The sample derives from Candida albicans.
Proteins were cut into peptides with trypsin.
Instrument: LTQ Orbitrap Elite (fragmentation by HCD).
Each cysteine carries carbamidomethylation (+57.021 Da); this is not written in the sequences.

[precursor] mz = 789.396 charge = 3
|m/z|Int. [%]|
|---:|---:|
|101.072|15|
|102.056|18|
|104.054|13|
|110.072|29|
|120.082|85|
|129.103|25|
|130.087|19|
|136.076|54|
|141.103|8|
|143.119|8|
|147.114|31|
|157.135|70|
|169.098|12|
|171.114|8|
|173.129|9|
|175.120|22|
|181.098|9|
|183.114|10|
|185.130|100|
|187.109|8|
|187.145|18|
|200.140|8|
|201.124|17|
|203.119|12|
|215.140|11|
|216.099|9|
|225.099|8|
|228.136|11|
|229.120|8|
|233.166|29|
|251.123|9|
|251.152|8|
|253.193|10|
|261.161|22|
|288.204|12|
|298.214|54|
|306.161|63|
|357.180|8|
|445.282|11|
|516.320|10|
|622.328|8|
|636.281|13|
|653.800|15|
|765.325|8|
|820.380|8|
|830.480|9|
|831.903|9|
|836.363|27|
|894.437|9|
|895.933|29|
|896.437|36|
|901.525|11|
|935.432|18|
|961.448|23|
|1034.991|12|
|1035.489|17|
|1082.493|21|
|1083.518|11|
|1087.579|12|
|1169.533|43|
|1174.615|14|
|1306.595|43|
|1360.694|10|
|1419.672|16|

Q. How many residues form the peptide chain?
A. A total of 22 residues.

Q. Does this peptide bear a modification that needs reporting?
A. Negative.

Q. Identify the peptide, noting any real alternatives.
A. ALLFMGAGSVIHSFVAESQDMR
Chance of being right: 99%

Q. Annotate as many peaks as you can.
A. y1 (175.120); y2 (306.161); y5 (636.281); y6 (765.325); y7 (836.363); y8 (935.432); y9 (1082.493); y10 (1169.533); y11 (1306.595); y11^2+ (653.800); y12 (1419.672); y15^2+ (831.903); y17^2+ (895.933); y18^2+ (961.448); y19^2+ (1034.991); b2 (185.130); b3 (298.214); b4 (445.282); a2 (157.135); internal VA-CO (143.119); internal SV-H2O (169.098); internal VA (171.114); internal SV (187.109); internal SQ (216.099); internal HS (225.099); internal LF-CO (233.166); internal IH (251.152); internal LF (261.161); imm Q (101.072); imm E (102.056); imm M (104.054); imm H (110.072); imm F (120.082); y17^2+ iso1 (896.437); y19^2+ iso1 (1035.489)
Probable second peptide in the scan: YQDAGLFVISVSGEASQVAQGIK (3+), giving y1 (147.114); y5 (516.320); y8 (830.480); b8 (894.437); y11 (1087.579); y12 (1174.615)